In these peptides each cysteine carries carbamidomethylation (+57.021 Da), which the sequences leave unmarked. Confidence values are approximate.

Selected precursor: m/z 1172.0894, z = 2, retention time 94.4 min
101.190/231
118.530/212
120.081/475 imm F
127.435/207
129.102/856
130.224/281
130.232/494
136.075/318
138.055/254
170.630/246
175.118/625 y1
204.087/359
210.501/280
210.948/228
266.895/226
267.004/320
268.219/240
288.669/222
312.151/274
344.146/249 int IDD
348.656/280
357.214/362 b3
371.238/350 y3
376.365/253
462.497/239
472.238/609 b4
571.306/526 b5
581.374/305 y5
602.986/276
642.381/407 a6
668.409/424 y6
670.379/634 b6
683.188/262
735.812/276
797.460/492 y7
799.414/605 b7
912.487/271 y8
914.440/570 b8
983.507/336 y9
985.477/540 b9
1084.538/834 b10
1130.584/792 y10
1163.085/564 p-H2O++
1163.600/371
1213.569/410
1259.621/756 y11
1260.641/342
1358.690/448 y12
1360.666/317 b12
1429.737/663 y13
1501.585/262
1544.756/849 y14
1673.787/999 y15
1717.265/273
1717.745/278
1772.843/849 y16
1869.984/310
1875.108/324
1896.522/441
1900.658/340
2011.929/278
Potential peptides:
* KIDDVVEDAVEFADESPLPVR, very strong
Modifications: none; Chemical formula: C103H163N25O37; Theoretical neutral mass: 2342.1642 Da; Intensity explained: 59%; Backbone bonds with an ion: 16 of 20; Source protein: Pyruvate dehydrogenase E1 component subunit alpha (AXG93_1052s1020, A0A176VU04); Protein's organism: Marchantia polymorpha; Order not fixed by the main ion series: K1-D3, P17-L18, P19-V20

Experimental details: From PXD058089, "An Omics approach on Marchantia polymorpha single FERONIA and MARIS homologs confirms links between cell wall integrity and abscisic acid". Sample organism: Marchantia polymorpha. Experimental condition: run type: fraction series; material: thallus with rhizoids; pooled conditions: Tak-1, Tak-2, Mpfer-1, Mpmri-1; extract: strong cation exchange fractionation; fraction: SCX fraction 8. Proteolysis: trypsin. Run on Q Exactive Plus, fragmented with HCD.